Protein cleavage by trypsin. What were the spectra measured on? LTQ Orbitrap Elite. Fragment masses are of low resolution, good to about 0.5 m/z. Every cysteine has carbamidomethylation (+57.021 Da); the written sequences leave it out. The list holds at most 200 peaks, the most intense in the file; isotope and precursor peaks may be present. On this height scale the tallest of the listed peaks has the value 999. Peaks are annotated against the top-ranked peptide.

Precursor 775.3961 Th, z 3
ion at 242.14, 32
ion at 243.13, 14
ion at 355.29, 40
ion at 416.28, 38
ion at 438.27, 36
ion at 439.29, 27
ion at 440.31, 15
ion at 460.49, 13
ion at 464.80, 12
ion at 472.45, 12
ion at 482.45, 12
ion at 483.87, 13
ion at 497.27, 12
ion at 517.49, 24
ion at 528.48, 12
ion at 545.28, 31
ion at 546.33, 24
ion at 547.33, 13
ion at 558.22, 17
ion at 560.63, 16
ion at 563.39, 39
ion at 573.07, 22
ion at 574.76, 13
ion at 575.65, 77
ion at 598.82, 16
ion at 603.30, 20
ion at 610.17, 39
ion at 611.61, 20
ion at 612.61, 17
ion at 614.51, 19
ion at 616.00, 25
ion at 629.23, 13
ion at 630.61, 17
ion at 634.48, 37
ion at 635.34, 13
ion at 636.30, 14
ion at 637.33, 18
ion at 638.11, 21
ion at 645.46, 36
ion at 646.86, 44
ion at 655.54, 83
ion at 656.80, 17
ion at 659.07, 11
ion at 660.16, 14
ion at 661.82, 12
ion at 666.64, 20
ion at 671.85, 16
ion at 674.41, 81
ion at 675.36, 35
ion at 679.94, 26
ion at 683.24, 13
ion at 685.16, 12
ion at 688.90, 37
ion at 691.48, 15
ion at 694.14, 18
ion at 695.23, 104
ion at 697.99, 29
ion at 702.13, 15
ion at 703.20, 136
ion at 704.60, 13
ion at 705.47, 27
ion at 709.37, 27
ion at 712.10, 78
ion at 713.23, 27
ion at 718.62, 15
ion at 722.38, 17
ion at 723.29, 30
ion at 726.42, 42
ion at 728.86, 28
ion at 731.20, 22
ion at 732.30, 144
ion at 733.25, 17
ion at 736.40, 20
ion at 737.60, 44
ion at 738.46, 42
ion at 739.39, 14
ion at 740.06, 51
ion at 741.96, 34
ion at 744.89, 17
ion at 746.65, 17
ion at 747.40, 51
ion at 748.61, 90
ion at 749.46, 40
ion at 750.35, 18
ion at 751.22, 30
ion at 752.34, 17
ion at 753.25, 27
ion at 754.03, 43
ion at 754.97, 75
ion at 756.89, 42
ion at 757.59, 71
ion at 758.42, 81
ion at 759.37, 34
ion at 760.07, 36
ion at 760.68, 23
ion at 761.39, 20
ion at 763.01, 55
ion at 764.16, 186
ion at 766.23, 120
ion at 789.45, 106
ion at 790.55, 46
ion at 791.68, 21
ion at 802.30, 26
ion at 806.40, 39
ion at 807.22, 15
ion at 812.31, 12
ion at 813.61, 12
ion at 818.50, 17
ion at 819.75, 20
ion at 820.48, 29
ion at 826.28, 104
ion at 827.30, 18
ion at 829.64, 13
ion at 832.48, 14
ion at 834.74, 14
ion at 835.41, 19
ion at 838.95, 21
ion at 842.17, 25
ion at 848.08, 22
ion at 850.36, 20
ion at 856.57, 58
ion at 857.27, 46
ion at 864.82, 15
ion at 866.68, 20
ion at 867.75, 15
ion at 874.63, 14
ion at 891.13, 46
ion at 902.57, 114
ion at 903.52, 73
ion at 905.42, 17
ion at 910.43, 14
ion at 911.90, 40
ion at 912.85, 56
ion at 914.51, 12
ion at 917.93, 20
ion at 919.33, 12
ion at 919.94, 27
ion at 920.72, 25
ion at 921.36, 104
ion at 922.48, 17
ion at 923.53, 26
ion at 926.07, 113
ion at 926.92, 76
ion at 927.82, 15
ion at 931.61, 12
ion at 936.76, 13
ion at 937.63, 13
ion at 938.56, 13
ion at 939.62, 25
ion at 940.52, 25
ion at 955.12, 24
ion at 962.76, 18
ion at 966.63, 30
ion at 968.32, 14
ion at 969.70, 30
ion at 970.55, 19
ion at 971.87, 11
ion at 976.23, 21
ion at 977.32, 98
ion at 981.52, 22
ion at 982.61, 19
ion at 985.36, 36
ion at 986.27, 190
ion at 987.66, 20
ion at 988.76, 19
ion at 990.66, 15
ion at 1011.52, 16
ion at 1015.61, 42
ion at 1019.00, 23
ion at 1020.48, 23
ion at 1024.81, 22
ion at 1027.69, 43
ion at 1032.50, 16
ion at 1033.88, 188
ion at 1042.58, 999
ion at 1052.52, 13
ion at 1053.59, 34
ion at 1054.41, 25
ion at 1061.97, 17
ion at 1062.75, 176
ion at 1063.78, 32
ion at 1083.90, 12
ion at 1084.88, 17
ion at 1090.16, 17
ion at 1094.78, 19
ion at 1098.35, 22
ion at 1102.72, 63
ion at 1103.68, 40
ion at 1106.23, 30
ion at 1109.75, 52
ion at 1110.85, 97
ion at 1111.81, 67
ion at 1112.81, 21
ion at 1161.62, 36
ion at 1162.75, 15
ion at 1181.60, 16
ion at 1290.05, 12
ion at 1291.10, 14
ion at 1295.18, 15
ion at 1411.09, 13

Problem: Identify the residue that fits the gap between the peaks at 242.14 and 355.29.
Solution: The spacing comes out at 113.15. That corresponds to leucine or isoleucine (L/I), residue mass 113.08.

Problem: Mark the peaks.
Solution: y3 +LQR 416.28 | y4 +E 545.28 | y5 +E 674.41 | y6 +D 789.45 | y7 +L 902.57 | y8 +I 1015.61 | y9 +S 1102.72 | y12 2+ +HQK 748.61 | y15 2+ +ETD 921.36 | y17 3+ +LE 695.23 | b2 +LQ 242.14 | b3 +L 355.29 | b8 966.63 | b11 2+ +QKS 655.54 | b14 2+ +ILD 826.28 | b12-H2O 2+ 703.20 | y5 iso1 675.36 | y6 iso1 790.55 | y7 iso1 903.52 | y9 iso1 1103.68

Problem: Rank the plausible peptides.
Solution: LQLEETDHQKSILDEELQR (99%)

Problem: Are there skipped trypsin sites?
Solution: 1, namely after K10.